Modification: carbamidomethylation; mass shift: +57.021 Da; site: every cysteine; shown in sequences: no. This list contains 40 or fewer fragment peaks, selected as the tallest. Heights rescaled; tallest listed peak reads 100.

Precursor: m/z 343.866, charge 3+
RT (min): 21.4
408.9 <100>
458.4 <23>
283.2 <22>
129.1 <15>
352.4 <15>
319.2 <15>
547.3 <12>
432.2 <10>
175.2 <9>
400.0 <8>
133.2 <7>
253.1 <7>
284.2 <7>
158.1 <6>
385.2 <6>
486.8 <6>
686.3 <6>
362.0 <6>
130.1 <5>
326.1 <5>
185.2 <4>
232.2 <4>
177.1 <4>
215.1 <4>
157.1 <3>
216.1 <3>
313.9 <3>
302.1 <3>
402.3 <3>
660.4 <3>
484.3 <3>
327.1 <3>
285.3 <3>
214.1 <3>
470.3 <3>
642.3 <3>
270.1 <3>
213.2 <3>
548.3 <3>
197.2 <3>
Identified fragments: {"y1": 175.2, "y2": 232.2, "y3": 319.2, "y4": 432.2, "y5": 547.3, "y6^2+": 352.4, "y7^2+": 408.9, "y8^2+": 458.4, "y9^2+": 486.8, "y1-18": 157.1, "y1-17": 158.1, "y2-17": 215.1, "y3-17": 302.1, "y5 isotope": 548.3}
Top hit: GGVLRDLSGR
Match confidence: very strong
Mods: none | Molecular formula: C42H76N16O14 | Calculated monoisotopic mass: 1028.5727 Da | Bonds covered: 9 of 9 | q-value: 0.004 | Neutral mass: 1028.576 Da

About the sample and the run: Sample species: Sus scrofa domesticus. The sample: strain: Duroc; material: seminal plasma extracellular vesicles; method: nano-LC C18, Orbitrap Fusion Lumos, positive mode, data-dependent acquisition. Proteins were subjected to digestion with trypsin. MS/MS fragmentation: HCD. The fragment scans are low resolution (about ±0.5 m/z).